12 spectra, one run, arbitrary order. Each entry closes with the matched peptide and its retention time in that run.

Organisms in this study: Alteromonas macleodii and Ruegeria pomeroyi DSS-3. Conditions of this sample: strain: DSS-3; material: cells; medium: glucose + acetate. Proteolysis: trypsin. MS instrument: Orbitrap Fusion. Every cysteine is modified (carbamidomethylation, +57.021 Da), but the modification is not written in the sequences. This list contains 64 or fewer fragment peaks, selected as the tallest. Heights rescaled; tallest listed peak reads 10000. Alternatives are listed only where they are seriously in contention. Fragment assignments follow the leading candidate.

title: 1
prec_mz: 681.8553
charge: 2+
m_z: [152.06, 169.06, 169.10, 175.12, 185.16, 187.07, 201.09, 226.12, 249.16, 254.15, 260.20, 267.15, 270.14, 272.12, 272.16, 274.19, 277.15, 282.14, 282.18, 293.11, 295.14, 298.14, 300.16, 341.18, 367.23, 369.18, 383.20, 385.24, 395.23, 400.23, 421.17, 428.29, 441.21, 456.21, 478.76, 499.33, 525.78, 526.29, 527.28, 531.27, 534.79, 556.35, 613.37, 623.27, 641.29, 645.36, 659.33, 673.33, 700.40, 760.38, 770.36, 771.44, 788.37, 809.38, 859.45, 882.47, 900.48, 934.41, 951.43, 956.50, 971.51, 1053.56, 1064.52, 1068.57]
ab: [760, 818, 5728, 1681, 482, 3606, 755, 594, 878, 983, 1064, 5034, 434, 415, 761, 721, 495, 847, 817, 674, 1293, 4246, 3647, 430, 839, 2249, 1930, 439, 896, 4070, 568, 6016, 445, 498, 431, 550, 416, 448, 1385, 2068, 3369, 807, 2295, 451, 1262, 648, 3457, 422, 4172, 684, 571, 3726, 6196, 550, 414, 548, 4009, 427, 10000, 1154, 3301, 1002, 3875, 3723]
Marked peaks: 260.20 y(2) +LK; 428.29 y(4) +PA; 499.33 y(5) +A; 556.35 y(6) +G; 613.37 y(7) +G; 700.40 y(8) +S; 771.44 y(9) +A; 900.48 y(10) +E; 971.51 y(11) +A; 1068.57 y(12) +P; 534.79 y(12) 2+; 295.14 b(2) +FF; 882.47 y(10)-H2O; 525.78 y(12)-H2O 2+; 267.15 a(2); 226.12 internal GAP; 272.12 internal AEA; 282.18 internal PAL; 298.14 internal PAE; 369.18 internal PAEA; 456.21 internal PAEAS; 526.29 y(12)-H2O 2+ M+1
Candidate: FFPAEASGGAPALK
Conf.: confident
Not ruled out: n/a
Likely interfering peptide: EGLLYEQMPQR (2+), giving 175.12 y(1); 187.07 b(2); 300.16 b(3); 400.23 y(3); 531.27 y(4); 659.33 y(5); 788.37 y(6); 951.43 y(7); 1064.52 y(8)
Recorded at 77.6 min

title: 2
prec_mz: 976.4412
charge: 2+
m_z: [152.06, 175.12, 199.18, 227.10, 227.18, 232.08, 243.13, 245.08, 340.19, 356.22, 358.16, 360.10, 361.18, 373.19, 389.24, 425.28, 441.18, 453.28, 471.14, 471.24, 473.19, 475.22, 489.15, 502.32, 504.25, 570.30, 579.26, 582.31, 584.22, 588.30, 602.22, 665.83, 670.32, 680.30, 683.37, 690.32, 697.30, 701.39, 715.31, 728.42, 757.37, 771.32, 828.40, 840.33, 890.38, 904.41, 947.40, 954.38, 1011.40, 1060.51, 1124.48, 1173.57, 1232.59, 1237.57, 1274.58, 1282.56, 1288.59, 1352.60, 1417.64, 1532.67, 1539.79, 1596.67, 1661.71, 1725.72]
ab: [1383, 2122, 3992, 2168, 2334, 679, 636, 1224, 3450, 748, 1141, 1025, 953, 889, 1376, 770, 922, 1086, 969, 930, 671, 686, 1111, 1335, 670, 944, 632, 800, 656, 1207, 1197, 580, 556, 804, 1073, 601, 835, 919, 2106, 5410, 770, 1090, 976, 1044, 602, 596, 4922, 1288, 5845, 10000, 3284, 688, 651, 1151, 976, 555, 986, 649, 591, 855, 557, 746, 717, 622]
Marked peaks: 175.12 y(1) +R; 361.18 y(3) +GE; 579.26 y(5) +AM(ox); 680.30 y(6) +T; 840.33 y(7) +C; 954.38 y(8) +N; 1011.40 y(9) +G; 1124.48 y(10) +L; 1237.57 y(11) +L; 1352.60 y(12) +D; 1596.67 y(14) +DE; 1725.72 y(15) +E; 227.18 b(2) +II; 356.22 b(3) +E; 471.24 b(4) +D; 715.31 b(6) +ED; 828.40 b(7) +L; 890.38 y(8)-CH4SO; 947.40 y(9)-CH4SO; 1173.57 y(11)-CH4SO; 1288.59 y(12)-CH4SO; 1417.64 y(13)-CH4SO; 1532.67 y(14)-CH4SO; 1661.71 y(15)-CH4SO; 697.30 b(6)-H2O; 199.18 a(2); 358.16 internal IED; 360.10 internal DED; 473.19 internal DEDL; 489.15 internal EDED
Candidate: IIEDEDLLGNCTAM(ox)GER
Conf.: confident
Not ruled out: n/a
Recorded at 79.5 min

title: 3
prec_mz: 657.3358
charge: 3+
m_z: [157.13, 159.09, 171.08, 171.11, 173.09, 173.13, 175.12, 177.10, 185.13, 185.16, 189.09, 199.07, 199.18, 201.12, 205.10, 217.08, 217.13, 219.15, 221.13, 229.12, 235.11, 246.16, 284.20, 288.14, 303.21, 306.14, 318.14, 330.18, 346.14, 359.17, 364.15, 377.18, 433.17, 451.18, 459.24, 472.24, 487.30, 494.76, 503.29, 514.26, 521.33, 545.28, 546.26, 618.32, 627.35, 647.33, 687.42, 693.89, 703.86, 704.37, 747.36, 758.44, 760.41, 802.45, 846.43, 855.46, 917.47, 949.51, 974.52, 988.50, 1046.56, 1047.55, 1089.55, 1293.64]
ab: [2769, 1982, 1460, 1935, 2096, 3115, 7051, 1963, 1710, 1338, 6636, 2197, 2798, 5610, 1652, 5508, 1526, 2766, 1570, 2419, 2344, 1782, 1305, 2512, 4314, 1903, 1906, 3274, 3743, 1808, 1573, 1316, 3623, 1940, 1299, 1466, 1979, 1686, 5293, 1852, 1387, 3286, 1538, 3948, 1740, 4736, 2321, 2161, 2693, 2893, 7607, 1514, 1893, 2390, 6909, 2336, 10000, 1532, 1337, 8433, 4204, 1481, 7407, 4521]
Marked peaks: 175.12 y(1) +R; 303.21 y(2) +K; 503.29 y(4) +AE; 618.32 y(5) +D; 747.36 y(6) +E; 846.43 y(7) +V; 917.47 y(8) +A; 459.24 y(8) 2+; 988.50 y(9) +A; 494.76 y(9) 2+; 1089.55 y(10) +T; 545.28 y(10) 2+; 1293.64 y(12) +GF; 647.33 y(12) 2+; 703.86 y(13) 2+ +L; 760.41 y(14) 2+ +L; 217.08 b(2) +DT; 364.15 b(3) +F; 451.18 b(4) +S; 199.07 b(2)-H2O; 346.14 b(3)-H2O; 433.17 b(4)-H2O; 546.26 b(5)-H2O; 189.09 a(2); 171.11 internal LG; 173.09 internal TA; 173.13 internal SL-CO; 177.10 internal GF-CO; 201.12 internal SL; 205.10 internal GF; 229.12 internal VE; 235.11 internal FS; 284.20 internal LLG; 288.14 internal GFT-H2O; 306.14 internal GFT; 377.18 internal GFTA; 704.37 y(13) 2+ M+1
Candidate: DTFSLLGFTAAVEDAEKR
Conf.: confident
Not ruled out: n/a
Recorded at 130.6 min

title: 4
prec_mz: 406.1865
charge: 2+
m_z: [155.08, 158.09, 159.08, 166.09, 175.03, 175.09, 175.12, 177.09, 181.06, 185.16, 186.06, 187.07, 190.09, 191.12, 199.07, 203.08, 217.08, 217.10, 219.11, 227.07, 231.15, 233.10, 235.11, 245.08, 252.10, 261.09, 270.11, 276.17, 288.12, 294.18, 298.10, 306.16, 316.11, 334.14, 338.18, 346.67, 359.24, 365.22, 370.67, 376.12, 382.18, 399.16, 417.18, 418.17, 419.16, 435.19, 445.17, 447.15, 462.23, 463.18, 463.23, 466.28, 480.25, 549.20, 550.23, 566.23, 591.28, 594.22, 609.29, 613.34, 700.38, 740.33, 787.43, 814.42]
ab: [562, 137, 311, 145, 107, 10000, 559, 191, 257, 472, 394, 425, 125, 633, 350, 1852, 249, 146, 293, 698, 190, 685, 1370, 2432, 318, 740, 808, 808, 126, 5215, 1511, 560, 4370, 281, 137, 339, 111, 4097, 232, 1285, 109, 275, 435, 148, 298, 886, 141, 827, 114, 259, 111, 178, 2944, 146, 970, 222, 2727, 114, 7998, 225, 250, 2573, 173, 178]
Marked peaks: 294.18 y(2) +FK; 365.22 y(3) +A; 480.25 y(4) +D; 609.29 y(5) +E; 740.33 y(6) +M; 370.67 y(6) 2+; 203.08 b(2) +AM; 447.15 b(4) +ED; 276.17 y(2)-H2O; 462.23 y(4)-H2O; 591.28 y(5)-H2O; 175.09 a(2); 419.16 a(4); 159.08 internal DA-CO; 187.07 internal DA; 191.12 internal AF-CO; 217.08 internal ED-CO; 219.11 internal AF; 227.07 internal ED-H2O; 233.10 internal ME-CO; 245.08 internal ED; 261.09 internal ME; 298.10 internal EDA-H2O; 316.11 internal EDA; 334.14 internal DAF; 376.12 internal MED; 463.18 internal EDAF
Candidate: AMEDAFK
Conf.: confident
Not ruled out: n/a
Recorded at 50.7 min

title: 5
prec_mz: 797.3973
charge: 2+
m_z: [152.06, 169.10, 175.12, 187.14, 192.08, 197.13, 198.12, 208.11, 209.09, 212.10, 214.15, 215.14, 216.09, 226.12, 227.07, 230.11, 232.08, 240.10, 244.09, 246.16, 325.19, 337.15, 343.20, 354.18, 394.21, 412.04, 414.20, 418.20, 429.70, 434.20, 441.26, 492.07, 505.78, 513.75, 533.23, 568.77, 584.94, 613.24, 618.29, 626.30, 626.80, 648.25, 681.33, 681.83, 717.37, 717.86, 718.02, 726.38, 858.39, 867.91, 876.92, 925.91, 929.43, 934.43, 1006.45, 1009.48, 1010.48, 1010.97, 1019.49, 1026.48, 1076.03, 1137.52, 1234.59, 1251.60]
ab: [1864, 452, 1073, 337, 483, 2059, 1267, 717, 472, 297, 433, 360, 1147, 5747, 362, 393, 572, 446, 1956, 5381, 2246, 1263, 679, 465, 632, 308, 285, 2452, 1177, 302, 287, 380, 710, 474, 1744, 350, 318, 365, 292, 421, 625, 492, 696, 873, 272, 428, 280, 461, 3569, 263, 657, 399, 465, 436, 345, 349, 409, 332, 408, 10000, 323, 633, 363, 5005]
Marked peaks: 175.12 y(1) +R; 246.16 y(2) +A; 418.20 y(4) +GD; 533.23 y(5) +D; 858.39 y(8) +PLD; 429.70 y(8) 2+; 929.43 y(9) +A; 1026.48 y(10) +P; 513.75 y(10) 2+; 1251.60 y(12) +PQ; 626.30 y(12) 2+; 215.14 b(2) +LT; 343.20 b(3) +Q; 1137.52 y(11)-NH3; 568.77 y(11)-H2O 2+; 681.33 y(13)-H2O 2+; 197.13 b(2)-H2O; 325.19 b(3)-H2O; 187.14 a(2); 169.10 internal PA; 198.12 internal QP-CO; 212.10 internal TQ-H2O; 226.12 internal QP; 230.11 internal TQ; 244.09 internal GDA; 354.18 internal QPQ; 394.21 internal PQPA; 613.24 internal PLDDGD; 626.80 y(12) 2+ M+1; 681.83 y(13)-H2O 2+ M+1
Candidate: LTQPQPAPLDDGDAR
Conf.: confident
Not ruled out: n/a
Recorded at 55.9 min

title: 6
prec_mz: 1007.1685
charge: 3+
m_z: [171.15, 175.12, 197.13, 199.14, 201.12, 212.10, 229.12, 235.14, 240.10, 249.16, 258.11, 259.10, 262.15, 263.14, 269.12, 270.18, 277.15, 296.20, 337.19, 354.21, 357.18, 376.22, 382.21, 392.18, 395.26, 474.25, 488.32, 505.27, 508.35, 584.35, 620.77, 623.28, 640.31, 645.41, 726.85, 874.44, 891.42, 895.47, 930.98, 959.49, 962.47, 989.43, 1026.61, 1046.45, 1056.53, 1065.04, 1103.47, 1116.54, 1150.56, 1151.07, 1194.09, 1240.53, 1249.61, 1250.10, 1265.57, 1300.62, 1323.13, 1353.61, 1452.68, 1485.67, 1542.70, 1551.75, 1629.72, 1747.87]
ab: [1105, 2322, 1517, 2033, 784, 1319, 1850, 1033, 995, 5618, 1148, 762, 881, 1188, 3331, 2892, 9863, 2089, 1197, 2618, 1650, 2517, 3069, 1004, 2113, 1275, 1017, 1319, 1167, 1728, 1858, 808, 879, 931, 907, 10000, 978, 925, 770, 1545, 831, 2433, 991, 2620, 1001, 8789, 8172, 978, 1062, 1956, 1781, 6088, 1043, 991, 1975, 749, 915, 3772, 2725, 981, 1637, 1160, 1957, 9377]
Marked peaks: 175.12 y(1) +R; 474.25 y(4) +PAM; 989.43 y(10); 1046.45 y(11) +G; 1103.47 y(12) +G; 1240.53 y(13) +H; 620.77 y(13) 2+; 1353.61 y(14) +L; 1452.68 y(15) +V; 726.85 y(15) 2+; 1551.75 y(16) +V; 1747.87 y(18) +PV; 874.44 y(18) 2+; 930.98 y(19) 2+ +I; 959.49 y(20) 2+ +G; 1065.04 y(22) 2+ +PN; 1150.56 y(24) 2+ +GN; 1194.09 y(25) 2+ +S; 277.15 b(2) +IY; 376.22 b(3) +V; 505.27 b(4) +E; 891.42 b(8); 229.12 y(4)-NH3 2+; 1056.53 y(22)-NH3 2+; 249.16 a(2); 197.13 internal PV; 212.10 internal NP; 235.14 internal YV-CO; 240.10 internal EQ-H2O; 258.11 internal EQ; 259.10 internal SGN; 263.14 internal YV; 269.12 internal GNP; 296.20 internal PVV; 357.18 internal VEQ; 382.21 internal PNGI; 392.18 internal YVE; 395.26 internal PVVV; 508.35 internal PVVVL; 645.41 internal PVVVLH; 1151.07 y(24) 2+ M+1
Candidate: IYVEQSGNPNGIPVVVLHGGPGGGCSPAMR
Conf.: confident
Not ruled out: n/a
Likely interfering peptide: VVALSGGYSTDQACDLLSR (2+), giving 199.14 b(2); 262.15 y(2); 270.18 b(3); 488.32 y(4); 962.47 y(8); 1265.57 y(11); 1485.67 y(13); 1629.72 y(15)
Recorded at 93.7 min

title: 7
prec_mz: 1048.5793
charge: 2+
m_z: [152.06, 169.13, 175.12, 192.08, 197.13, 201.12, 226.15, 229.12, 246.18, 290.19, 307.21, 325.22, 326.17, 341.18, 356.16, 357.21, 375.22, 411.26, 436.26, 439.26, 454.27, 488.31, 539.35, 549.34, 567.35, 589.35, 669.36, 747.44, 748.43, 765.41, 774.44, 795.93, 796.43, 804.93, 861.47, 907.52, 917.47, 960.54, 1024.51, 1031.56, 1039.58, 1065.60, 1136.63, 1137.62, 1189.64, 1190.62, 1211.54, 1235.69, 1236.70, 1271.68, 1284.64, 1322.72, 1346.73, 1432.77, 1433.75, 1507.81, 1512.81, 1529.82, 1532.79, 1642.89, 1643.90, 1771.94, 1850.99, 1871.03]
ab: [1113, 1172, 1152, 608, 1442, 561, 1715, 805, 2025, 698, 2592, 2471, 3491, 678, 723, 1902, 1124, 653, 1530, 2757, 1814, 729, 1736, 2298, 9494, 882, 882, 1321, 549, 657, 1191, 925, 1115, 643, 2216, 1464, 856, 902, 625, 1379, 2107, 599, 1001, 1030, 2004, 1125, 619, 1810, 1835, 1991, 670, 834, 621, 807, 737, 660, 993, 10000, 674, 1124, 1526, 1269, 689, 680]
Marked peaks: 246.18 y(2) +VK; 375.22 y(3) +E; 488.31 y(4) +I; 589.35 y(5) +T; 774.44 y(7) +GQ; 861.47 y(8) +S; 960.54 y(9) +V; 1031.56 y(10) +A; 1189.64 y(12) +SA; 1432.77 y(15) +SGV; 1529.82 y(16) +P; 765.41 y(16) 2+; 1642.89 y(17) +L; 1771.94 y(18) +E; 1871.03 y(19) +V; 226.15 b(2) +KP; 325.22 b(3) +V; 454.27 b(4) +E; 567.35 b(5) +L; 907.52 b(9); 1065.60 b(11) +SA; 1136.63 b(12) +A; 1235.69 b(13) +V; 1322.72 b(14) +S; 1507.81 b(16) +GQ; 804.93 b(17) 2+ +T; 1850.99 b(19) +IE; 357.21 y(3)-H2O; 1271.68 y(13)-NH3; 1512.81 y(16)-NH3; 307.21 b(3)-H2O; 436.26 b(4)-H2O; 549.34 b(5)-H2O; 795.93 b(17)-H2O 2+; 917.47 b(19)-NH3 2+; 539.35 a(5); 1039.58 precursor-H2O 2+; 169.13 internal PV-CO; 197.13 internal PV; 201.12 internal VE-CO; 229.12 internal VE; 326.17 internal PVE; 341.18 internal PSGV; 439.26 internal PVEL; 796.43 b(17)-H2O 2+ M+1; 1236.70 b(13) M+1; 1643.90 y(17) M+1
Candidate: KPVELPSGVSAAVSGQTIEVK
Conf.: confident
Not ruled out: n/a
Recorded at 85.8 min

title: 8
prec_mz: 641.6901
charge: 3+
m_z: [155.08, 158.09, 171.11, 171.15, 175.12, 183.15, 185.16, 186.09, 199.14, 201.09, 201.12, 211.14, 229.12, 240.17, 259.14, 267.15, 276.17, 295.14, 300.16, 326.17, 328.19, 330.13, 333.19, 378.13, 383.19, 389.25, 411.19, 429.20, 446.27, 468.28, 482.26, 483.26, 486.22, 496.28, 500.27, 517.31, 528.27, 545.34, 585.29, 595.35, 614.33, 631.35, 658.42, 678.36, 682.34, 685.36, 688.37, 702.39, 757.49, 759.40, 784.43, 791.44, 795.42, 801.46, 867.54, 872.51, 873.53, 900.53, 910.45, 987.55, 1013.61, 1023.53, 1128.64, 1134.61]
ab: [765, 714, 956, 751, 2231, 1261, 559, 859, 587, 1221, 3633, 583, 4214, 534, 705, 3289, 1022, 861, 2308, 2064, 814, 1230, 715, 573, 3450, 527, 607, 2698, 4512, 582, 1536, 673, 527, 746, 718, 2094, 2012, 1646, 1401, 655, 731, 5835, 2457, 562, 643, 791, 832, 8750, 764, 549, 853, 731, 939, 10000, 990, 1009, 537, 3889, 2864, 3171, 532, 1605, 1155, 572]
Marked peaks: 175.12 y(1) +R; 276.17 y(2) +T; 389.25 y(3) +I; 446.27 y(4) +G; 517.31 y(5) +A; 631.35 y(6) +N; 702.39 y(7) +A; 801.46 y(8) +V; 900.53 y(9) +V; 1013.61 y(10) +I; 1128.64 y(11) +D; 229.12 b(2) +VE; 300.16 b(3) +A; 429.20 b(4) +E; 528.27 b(5) +V; 585.29 b(6) +G; 682.34 b(7) +P; 795.42 b(8) +I; 910.45 b(9) +D; 1023.53 b(10) +I; 158.09 y(1)-NH3; 259.14 y(2)-NH3; 614.33 y(6)-NH3; 685.36 y(7)-NH3; 784.43 y(8)-NH3; 411.19 b(4)-H2O; 201.12 a(2); 500.27 a(5); 155.08 internal GP; 171.11 internal VA; 171.15 internal VV-CO; 183.15 internal PI-CO; 186.09 internal AN; 199.14 internal VV; 201.09 internal EA; 211.14 internal PI; 326.17 internal PID; 328.19 internal DIV; 330.13 internal EAE; 383.19 internal EVGP
Candidate: VEAEVGPIDIVVANAGITR
Conf.: confident
Not ruled out: n/a
Recorded at 116.7 min

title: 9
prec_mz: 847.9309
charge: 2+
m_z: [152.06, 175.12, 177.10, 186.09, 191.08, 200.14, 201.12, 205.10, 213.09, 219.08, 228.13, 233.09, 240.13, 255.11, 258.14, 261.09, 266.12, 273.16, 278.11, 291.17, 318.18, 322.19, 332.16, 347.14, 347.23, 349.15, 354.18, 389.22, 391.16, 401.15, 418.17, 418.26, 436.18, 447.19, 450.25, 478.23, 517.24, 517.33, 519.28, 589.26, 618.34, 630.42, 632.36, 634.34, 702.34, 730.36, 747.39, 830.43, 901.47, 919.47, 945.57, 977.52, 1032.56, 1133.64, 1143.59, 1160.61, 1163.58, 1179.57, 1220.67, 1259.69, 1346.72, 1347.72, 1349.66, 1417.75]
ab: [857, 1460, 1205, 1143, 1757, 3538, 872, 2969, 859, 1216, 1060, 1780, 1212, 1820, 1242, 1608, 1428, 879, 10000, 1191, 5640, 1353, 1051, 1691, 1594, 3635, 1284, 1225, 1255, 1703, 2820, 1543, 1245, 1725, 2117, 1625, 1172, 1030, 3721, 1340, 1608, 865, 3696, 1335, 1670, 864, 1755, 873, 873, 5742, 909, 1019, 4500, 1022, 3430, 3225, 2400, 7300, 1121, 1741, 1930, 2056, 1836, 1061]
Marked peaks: 347.23 y(3) +TVK; 519.28 y(5) +GD; 632.36 y(6) +I; 747.39 y(7) +D; 919.47 y(9) +AT; 1032.56 y(10) +L; 1160.61 y(11) +Q; 1259.69 y(12) +V; 1346.72 y(13) +S; 1417.75 y(14) +A; 278.11 b(2) +YN; 349.15 b(3) +A; 436.18 b(4) +S; 730.36 y(7)-NH3; 830.43 y(8)-H2O; 1143.59 y(11)-NH3; 261.09 b(2)-NH3; 418.17 b(4)-H2O; 517.24 b(5)-H2O; 186.09 internal NA; 200.14 internal VQ-CO; 201.12 internal TV; 228.13 internal VQ; 240.13 internal ASV-H2O; 258.14 internal ASV; 1347.72 y(13) M+1
Candidate: YNASVQLATDIGDTVK
Conf.: confident
Not ruled out: n/a
Recorded at 97.1 min

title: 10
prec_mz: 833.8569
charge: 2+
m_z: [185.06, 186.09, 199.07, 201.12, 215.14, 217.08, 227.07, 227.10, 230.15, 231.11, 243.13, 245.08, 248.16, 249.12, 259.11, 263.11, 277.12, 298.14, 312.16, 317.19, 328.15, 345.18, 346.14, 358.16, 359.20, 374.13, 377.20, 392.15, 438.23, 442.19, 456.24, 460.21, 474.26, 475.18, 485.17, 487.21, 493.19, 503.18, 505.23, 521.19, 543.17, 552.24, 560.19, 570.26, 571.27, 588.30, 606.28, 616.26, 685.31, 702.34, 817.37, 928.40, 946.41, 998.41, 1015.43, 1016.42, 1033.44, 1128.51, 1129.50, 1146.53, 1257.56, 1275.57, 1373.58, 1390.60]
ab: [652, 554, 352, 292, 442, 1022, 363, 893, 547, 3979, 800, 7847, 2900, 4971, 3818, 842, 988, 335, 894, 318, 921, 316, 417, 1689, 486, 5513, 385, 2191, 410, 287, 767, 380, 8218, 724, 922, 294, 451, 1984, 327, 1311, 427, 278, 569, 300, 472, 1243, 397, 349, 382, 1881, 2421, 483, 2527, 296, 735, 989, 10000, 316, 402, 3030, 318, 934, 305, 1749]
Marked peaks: 248.16 y(2) +TK; 377.20 y(3) +E; 474.26 y(4) +P; 588.30 y(5) +N; 702.34 y(6) +N; 817.37 y(7) +D; 946.41 y(8) +E; 1033.44 y(9) +S; 1146.53 y(10) +L; 1275.57 y(11) +E; 1390.60 y(12) +D; 277.12 b(2) +EF; 392.15 b(3) +D; 521.19 b(4) +E; 230.15 y(2)-H2O; 456.24 y(4)-H2O; 571.27 y(5)-NH3; 928.40 y(8)-H2O; 1015.43 y(9)-H2O; 1016.42 y(9)-NH3; 1128.51 y(10)-H2O; 1129.50 y(10)-NH3; 1257.56 y(11)-H2O; 1373.58 y(12)-NH3; 259.11 b(2)-H2O; 374.13 b(3)-H2O; 503.18 b(4)-H2O; 616.26 b(5)-H2O; 249.12 a(2); 493.19 a(4); 199.07 internal SE-H2O; 201.12 internal LS; 215.14 internal EL-CO; 217.08 internal SE; 227.07 internal DE-H2O; 227.10 internal PE; 243.13 internal EL; 245.08 internal DE; 263.11 internal FD; 328.15 internal PET; 358.16 internal DEL; 442.19 internal NPET; 505.23 internal FDEL
Candidate: EFDELSEDNNPETK
Conf.: confident
Not ruled out: n/a
Recorded at 63.1 min

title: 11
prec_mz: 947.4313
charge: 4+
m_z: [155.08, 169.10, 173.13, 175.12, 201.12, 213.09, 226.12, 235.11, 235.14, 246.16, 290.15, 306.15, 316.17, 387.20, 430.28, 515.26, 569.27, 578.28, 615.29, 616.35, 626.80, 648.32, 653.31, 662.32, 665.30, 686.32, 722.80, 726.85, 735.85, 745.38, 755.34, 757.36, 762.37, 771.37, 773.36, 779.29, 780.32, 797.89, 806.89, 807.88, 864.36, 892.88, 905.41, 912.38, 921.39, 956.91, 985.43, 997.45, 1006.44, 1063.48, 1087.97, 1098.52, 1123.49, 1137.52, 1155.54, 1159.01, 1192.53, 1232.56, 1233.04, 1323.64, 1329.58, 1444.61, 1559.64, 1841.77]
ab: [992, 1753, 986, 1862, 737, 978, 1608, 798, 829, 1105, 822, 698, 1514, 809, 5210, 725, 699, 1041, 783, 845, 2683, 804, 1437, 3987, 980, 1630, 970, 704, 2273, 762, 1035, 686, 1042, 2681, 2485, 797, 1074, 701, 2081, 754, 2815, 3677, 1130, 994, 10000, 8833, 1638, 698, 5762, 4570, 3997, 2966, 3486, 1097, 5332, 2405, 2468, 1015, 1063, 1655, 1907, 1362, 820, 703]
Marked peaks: 175.12 y(1) +R; 246.16 y(2) +A; 430.28 y(4) +AI; 745.38 y(7) +EAD; 905.41 y(8) +C; 1063.48 y(10) +GT; 1192.53 y(11) +E; 1329.58 y(12) +H; 665.30 y(12) 2+; 1444.61 y(13) +D; 722.80 y(13) 2+; 1559.64 y(14) +D; 780.32 y(14) 2+; 864.36 y(16) 2+ +PA; 892.88 y(17) 2+ +G; 1841.77 y(18) +G; 921.39 y(18) 2+; 956.91 y(19) 2+ +A; 1087.97 y(21) 2+ +YV; 1123.49 y(22) 2+ +A; 1159.01 y(23) 2+ +A; 1232.56 y(24) 2+ +F; 201.12 b(2) +TV; 615.29 b(6); 686.32 b(7) +A; 773.36 b(8) +S; 985.43 b(10) +PD; 1098.52 b(11) +L; 1155.54 b(12) +G; 578.28 b(12) 2+; 626.80 b(13) 2+ +P; 1323.64 b(14) +A; 662.32 b(14) 2+; 735.85 b(15) 2+ +F; 771.37 b(16) 2+ +A; 806.89 b(17) 2+ +A; 912.38 y(18)-H2O 2+; 997.45 y(20)-H2O 2+; 755.34 b(8)-H2O; 1137.52 b(12)-H2O; 569.27 b(12)-H2O 2+; 653.31 b(14)-H2O 2+; 726.85 b(15)-H2O 2+; 762.37 b(16)-H2O 2+; 797.89 b(17)-H2O 2+; 173.13 a(2); 155.08 internal GP; 169.10 internal PA; 213.09 internal PD; 226.12 internal GPA; 235.11 internal YA; 290.15 internal AFA; 306.15 internal AAY; 316.17 internal PAF; 387.20 internal PAFA
Candidate: TVGGHYASPDLGPAFAAYVAGGPADDHEGTCEADAIAR
Conf.: confident
Not ruled out: n/a
Recorded at 103.2 min

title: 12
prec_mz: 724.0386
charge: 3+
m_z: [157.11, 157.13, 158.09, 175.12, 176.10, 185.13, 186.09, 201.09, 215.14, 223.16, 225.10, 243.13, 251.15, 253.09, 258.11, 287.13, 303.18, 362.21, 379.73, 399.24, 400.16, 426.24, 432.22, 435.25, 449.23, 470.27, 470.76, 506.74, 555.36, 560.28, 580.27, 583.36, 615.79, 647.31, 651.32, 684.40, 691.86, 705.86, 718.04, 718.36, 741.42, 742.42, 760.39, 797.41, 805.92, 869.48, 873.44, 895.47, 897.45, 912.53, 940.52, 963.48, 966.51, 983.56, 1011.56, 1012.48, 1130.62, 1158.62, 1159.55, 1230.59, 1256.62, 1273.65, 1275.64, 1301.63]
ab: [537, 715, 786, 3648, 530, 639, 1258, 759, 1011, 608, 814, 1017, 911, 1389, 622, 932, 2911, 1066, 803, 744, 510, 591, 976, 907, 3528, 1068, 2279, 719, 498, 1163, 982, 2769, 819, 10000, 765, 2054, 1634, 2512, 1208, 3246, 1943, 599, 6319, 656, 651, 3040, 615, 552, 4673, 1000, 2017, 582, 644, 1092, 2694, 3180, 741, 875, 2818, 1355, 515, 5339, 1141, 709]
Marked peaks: 175.12 y(1) +R; 303.18 y(3) +GA; 432.22 y(4) +E; 560.28 y(5) +Q; 647.31 y(6) +S; 760.39 y(7) +L; 897.45 y(8) +H; 449.23 y(8) 2+; 1012.48 y(9) +D; 506.74 y(9) 2+; 1159.55 y(10) +F; 580.27 y(10) 2+; 1230.59 y(11) +A; 615.79 y(11) 2+; 1301.63 y(12) +A; 651.32 y(12) 2+; 399.24 b(3) +RIE; 470.27 b(4) +A; 583.36 b(5) +L; 684.40 b(6) +T; 741.42 b(7) +G; 869.48 b(8) +Q; 435.25 b(8) 2+; 940.52 b(9) +A; 470.76 b(9) 2+; 1011.56 b(10) +A; 1158.62 b(11) +F; 1273.65 b(12) +D; 705.86 b(13) 2+ +H; 805.92 b(15) 2+ +LS; 157.11 y(1)-H2O; 158.09 y(1)-NH3; 362.21 b(7)-H2O 2+; 426.24 b(8)-H2O 2+; 1256.62 b(12)-NH3; 797.41 b(15)-NH3 2+; 555.36 a(5); 912.53 a(9); 983.56 a(10); 718.04 precursor-H2O 3+; 718.36 precursor-NH3 3+; 157.13 internal AL-CO; 185.13 internal AL; 186.09 internal GQ; 201.09 internal EA; 215.14 internal LT; 223.16 internal HL-CO; 225.10 internal DH-CO; 243.13 internal IE; 251.15 internal HL; 253.09 internal DH; 258.11 internal QE; 287.13 internal TGQ; 400.16 internal FDH
Candidate: RIEALTGQAAFDHLSQEGAR
Conf.: confident
Not ruled out: n/a
Recorded at 78.5 min